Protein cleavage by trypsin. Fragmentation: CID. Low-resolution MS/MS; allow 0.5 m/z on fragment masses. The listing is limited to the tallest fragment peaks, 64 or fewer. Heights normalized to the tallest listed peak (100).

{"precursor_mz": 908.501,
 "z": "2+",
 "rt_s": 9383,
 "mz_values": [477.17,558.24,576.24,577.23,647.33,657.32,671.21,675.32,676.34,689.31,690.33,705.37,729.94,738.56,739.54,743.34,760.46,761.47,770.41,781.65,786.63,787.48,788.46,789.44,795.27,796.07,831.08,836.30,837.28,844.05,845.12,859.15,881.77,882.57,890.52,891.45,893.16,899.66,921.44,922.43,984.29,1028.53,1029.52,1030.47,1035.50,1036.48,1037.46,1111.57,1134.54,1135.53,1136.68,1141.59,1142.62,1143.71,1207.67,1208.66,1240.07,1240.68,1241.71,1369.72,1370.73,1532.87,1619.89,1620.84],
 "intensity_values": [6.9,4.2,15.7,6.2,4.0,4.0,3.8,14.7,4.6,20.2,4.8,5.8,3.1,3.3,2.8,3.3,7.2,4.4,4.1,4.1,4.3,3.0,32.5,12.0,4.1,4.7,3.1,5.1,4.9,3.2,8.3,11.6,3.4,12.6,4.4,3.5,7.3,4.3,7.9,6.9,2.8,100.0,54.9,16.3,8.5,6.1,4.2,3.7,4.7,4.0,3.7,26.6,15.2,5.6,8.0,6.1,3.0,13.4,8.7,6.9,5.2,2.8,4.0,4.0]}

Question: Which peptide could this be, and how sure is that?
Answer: VPSYEVIPLIEC[+57.0215]VLGK [secure]

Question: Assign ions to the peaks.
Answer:
576.24  b5 or y5
647.33  a6
657.32  b6-H2O
675.32  b6
676.34  b6 iso1
705.37  y6
760.46  a7
770.41  b7-H2O
788.46  b7
789.44  b7 iso1
859.15  y15++
1028.53  y9
1029.52  y9 iso1
1111.57  b10
1141.59  y10
1142.62  y10 iso1
1240.68  y11 or b11
1369.72  y12
1370.73  y12 iso1
1532.87  y13
1619.89  y14
1620.84  y14 iso1

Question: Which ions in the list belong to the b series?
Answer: b6, b7 and b10.

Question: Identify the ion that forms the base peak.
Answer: At m/z 1028.53: y9, corresponding to the last 9 residues (PLIECVLGK), charge 1+.